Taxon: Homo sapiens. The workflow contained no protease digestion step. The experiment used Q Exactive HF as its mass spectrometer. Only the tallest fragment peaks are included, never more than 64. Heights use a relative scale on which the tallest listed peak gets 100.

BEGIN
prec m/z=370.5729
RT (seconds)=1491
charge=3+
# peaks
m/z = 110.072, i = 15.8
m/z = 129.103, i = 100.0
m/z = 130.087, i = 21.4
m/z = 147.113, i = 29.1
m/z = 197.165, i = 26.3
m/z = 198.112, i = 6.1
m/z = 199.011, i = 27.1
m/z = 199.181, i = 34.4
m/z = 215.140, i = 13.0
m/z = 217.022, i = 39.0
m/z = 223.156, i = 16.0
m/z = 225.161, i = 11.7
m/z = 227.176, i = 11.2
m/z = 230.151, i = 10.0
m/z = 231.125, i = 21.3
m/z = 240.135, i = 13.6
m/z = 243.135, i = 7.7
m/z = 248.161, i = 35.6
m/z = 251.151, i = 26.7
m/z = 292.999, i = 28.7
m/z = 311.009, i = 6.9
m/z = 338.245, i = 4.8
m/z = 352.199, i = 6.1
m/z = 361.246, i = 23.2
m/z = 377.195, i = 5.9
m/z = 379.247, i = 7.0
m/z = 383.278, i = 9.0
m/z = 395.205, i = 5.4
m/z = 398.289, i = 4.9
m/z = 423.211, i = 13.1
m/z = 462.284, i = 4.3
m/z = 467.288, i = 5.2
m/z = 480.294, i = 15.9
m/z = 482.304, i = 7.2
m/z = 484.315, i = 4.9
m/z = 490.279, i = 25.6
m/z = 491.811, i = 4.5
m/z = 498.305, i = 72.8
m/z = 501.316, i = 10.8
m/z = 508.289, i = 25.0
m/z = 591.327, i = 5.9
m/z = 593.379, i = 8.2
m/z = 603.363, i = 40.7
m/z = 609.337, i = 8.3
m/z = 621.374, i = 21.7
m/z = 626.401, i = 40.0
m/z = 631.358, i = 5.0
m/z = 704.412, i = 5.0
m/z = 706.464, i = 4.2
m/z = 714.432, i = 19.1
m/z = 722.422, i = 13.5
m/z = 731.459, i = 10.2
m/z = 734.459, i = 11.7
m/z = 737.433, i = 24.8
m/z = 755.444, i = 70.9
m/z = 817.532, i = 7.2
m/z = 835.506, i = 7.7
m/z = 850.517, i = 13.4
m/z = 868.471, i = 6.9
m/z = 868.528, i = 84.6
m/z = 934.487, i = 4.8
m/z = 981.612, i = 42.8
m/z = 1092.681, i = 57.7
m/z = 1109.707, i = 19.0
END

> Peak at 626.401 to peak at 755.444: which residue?
The spacing of 129.043 matches glutamate (E), whose residue mass is 129.043.

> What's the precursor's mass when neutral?
1108.697 Da = 3 × (m/z − 1.00728).

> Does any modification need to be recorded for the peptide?
The answer is no.

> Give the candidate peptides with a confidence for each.
1. KLLEKHITK | 0.99

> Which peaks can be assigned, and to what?
immonium H 110.072
y(1)-H2O 129.103
y(1)-NH3 130.087
y(1) 147.113
internal LL-CO 199.181
internal IT 215.140
internal HI-CO 223.156
b(2)-NH3 225.161
internal LL 227.176
y(2)-H2O 230.151
internal LE 243.135
y(2) 248.161
internal HI 251.151
b(3)-NH3 338.245
internal HIT 352.199
y(3) 361.246
internal EKH-H2O 377.195
internal KHI 379.247
internal EKH 395.205
b(4)-NH3 467.288
y(4)-H2O 480.294
b(8)++ 482.304
b(4) 484.315
y(4) 498.305
internal LEKH 508.289
y(5) 626.401
b(6)-H2O 731.459
y(6)-H2O 737.433
y(6) 755.444
y(7)-H2O 850.517
y(7) 868.528
y(8) 981.612
prec 1109.707

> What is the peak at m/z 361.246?
That peak, m/z 361.246, is y(3): the last 3 residues (ITK), charge 1+.

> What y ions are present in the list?
y1, y2, y3, y4, y5, y6, y7 and y8.

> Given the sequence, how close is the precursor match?
The m/z should be 370.5729 in theory, so the error is 0.0 ppm.